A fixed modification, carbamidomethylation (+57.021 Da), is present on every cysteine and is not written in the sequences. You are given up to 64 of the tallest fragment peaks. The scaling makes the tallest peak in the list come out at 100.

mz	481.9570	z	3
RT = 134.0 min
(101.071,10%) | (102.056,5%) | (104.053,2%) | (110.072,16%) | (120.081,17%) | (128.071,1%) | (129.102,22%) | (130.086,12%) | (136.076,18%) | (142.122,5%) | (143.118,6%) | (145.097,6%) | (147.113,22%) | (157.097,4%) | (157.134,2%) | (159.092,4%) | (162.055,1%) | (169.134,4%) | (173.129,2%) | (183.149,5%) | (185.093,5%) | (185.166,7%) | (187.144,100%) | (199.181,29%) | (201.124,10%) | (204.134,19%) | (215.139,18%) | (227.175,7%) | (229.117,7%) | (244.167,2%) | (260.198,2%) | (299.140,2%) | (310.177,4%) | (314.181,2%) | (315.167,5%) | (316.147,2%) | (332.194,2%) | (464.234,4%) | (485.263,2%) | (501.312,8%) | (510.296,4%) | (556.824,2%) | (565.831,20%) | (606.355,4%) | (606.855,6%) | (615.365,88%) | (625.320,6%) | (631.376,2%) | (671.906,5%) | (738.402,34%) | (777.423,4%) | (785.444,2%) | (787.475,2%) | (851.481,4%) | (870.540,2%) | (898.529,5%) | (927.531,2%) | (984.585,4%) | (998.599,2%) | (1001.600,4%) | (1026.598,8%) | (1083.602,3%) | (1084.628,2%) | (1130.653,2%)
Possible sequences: {"TIVETIRVSLQGK": "confident, 99%"}
Modifications: none
Molecular formula: C63H114N18O20
Cleavages seen: 9 of 12
Source protein: Protein mono-ADP-ribosyltransferase PARP9 (PARP9, Q8IXQ6)
Position in protein: 254-266
Organism: Homo sapiens
Neutral mass: 1442.849 Da
Marked peaks:
ion	m/z
a2	187.14
y11²⁺	615.37
y1-H2O	129.10
y1	147.11
y10²⁺	565.83
y2	204.13
b2	215.14
y1-NH3	130.09
int(SL)	201.12
Q immonium	101.07
y9²⁺	501.31
int(VE)	229.12
y11-NH3²⁺	606.86
E immonium	102.06
y3-NH3	315.17
y12²⁺	671.91
y11-H2O²⁺	606.36
y9-NH3	984.59
int(SL-CO)	173.13
y3	332.19
y10-H2O²⁺	556.82
y3-H2O	314.18
y7	787.48
y10	1130.65
y6	631.38

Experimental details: The material is from Homo sapiens. Conditions of this sample: method: Q Exactive, LC-MS/MS. Protease for the digest: trypsin. The data were collected using HCD fragmentation.